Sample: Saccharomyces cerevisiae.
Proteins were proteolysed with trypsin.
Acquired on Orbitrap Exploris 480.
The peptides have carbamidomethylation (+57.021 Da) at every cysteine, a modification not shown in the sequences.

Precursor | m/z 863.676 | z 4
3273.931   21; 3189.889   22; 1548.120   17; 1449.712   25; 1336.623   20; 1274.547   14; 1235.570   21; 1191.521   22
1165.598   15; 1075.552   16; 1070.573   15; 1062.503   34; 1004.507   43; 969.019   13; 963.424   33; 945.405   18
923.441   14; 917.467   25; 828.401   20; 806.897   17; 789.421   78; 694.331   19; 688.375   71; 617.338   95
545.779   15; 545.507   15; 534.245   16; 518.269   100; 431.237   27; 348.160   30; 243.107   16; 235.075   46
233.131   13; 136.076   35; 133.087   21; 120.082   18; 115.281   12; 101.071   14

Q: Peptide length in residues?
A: Number of residues: 31.

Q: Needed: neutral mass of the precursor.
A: 3450.675 Da, the result of (m/z minus 1.00728) times 4.

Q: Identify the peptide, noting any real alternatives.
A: SM(ox)IWNSDLVETLELQNLLTCASQTAVSAANR
Assignment confidence: secure, 99%
Runners-up: none found

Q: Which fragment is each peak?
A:
101.071: imm(Q)
235.075: b_2
348.160: b_3
431.237: y_4
518.269: y_5
534.245: b_4
617.338: y_6
688.375: y_7
789.421: y_8
945.405: b_8-H2O
963.424: b_8
1004.507: y_10
1062.503: b_9
1075.552: y_11
1235.570: y_12
1336.623: y_13
1449.712: y_14